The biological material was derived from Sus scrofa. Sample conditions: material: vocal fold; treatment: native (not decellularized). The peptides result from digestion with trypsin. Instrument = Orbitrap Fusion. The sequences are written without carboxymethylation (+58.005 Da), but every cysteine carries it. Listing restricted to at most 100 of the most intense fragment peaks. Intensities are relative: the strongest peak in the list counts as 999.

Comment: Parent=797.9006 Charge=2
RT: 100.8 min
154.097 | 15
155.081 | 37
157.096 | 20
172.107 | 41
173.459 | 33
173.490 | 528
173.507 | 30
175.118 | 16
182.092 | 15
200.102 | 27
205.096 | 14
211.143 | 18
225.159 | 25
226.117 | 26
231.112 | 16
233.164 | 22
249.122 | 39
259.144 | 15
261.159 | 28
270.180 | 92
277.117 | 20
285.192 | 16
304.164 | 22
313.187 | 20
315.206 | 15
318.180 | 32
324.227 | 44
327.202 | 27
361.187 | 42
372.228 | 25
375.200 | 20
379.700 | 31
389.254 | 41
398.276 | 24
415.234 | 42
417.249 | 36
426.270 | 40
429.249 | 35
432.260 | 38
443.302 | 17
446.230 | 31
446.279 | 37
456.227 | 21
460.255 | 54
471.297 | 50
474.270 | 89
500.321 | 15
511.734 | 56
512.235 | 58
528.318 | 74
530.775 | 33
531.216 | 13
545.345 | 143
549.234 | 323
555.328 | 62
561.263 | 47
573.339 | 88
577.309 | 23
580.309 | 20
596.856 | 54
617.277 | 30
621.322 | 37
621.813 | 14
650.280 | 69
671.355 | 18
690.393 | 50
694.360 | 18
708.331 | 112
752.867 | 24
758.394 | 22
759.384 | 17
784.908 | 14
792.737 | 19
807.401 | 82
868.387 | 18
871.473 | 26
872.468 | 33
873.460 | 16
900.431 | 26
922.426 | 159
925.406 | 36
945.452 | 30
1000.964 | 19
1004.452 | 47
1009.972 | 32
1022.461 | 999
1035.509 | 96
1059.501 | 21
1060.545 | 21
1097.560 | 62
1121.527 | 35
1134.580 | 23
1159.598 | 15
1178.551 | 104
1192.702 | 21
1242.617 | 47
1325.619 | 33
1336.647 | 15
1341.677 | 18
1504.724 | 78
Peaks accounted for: [(549.234, "y5"), (650.280, "y6 +T"), (868.387, "y8 +AF"), (925.406, "y9 +G"), (1022.461, "y10 +P"), (511.734, "y10++"), (1121.527, "y11 +V"), (561.263, "y11++"), (1178.551, "y12 +G"), (1325.619, "y13 +F"), (157.096, "b2 +GV"), (270.180, "b3 +L"), (417.249, "b4 +F"), (474.270, "b5 +G"), (573.339, "b6 +V"), (1004.452, "y10-H2O"), (555.328, "b6-H2O"), (389.254, "a4"), (446.279, "a5"), (545.345, "a6"), (226.117, "int. PGA"), (304.164, "int. FGV"), (318.180, "int. LFG"), (512.235, "y10++ isotope")]
Matches:
1) GVLFGVPGAFTPGCSK - 99%
Precursor mass error: +0.3 ppm; Intensity explained: 46%; Cleavages seen: 9 of 15; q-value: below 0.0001; Observed mass: 1593.787 Da; Stretches of unproven order: G1-V2, A9-F10, P12-K16